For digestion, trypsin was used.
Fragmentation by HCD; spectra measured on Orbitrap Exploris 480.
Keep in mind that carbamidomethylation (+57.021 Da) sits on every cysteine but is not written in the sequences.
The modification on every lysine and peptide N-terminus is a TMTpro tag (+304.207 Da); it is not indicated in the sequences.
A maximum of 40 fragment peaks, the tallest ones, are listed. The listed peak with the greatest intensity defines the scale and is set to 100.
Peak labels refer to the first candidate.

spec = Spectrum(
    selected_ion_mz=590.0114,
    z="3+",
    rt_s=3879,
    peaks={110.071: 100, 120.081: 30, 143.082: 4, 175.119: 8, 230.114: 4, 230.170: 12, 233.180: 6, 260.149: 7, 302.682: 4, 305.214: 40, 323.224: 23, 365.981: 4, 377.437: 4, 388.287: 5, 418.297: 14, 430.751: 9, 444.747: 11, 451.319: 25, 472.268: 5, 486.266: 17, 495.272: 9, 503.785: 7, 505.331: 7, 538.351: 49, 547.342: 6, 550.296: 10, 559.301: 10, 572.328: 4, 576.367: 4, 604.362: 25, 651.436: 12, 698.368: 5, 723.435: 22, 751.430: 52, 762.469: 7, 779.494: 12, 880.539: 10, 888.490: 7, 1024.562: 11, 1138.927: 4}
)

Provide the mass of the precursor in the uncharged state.
1767.012 Da = 3 × (m/z − 1.00728).

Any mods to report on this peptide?
No modifications to list.

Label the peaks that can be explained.
110.071: immonium H
751.430: b(4)
538.351: y(2)
305.214: whole tag
120.081: immonium F
604.362: b(3)
451.319: y(1)
723.435: a(4)
486.266: b(6)-H2O++
418.297: b(1)
779.494: y(4)
651.436: y(3)
444.747: b(5)++
550.296: b(7)-H2O++
559.301: b(7)++
880.539: y(5)
495.272: b(6)++
762.469: y(4)-NH3
888.490: b(5)
547.342: b(2)
576.367: a(3)
230.114: int(TQ)

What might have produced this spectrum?
LEGFHTQISK
Probability: 99%

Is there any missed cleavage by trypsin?
None present.

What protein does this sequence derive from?
Proteasome activator complex subunit 1 (PSME1, Q06323), residues 167 to 176.

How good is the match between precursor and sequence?
Calculated m/z: 590.0131; error: -3.0 ppm.